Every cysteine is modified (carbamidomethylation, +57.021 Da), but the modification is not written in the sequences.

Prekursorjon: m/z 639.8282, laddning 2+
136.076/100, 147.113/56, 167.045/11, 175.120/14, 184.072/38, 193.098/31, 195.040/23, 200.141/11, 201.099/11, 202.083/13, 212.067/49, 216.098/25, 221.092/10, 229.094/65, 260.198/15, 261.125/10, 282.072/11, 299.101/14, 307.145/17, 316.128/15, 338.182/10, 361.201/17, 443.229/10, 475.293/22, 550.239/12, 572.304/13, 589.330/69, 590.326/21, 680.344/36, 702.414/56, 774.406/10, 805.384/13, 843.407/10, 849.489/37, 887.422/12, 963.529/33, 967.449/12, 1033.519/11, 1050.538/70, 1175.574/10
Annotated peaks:
  147.11 y1+
  260.20 y2+
  475.29 y4+
  589.33 y5+
  702.41 y6+
  849.49 y7+
  963.53 y8+
  229.09 b2+
  316.13 b3+
  572.30 y5-NH3+
  1033.52 y9-NH3+
  212.07 b2-NH3+
  299.10 b3-NH3+
  201.10 a2+
  184.07 int. NS-H2O
  202.08 int. NS
  216.10 int. NT
  443.23 int. INTN
Possible sequences:
* NNSNFINTNIK, probability 0.99
Mods: none
Monoisotopic mass: 1277.6364 Da
Precursor mass error: +4.2 ppm
Share of listed intensity explained: 54%
Bond coverage: 8 of 10
Residues whose order the peaks leave open: T8-N9

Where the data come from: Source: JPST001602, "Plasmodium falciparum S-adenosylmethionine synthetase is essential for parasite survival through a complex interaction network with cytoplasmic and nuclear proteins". Recorded for this sample: organism: Plasmodium falciparum; strain: NF54; extract: streptavidin pull-down of biotinylated proteins; method: nanoLC-MS/MS Orbitrap Exploris 480 DDA positive mode. Cleavage enzyme: trypsin. Method used for fragmentation: HCD.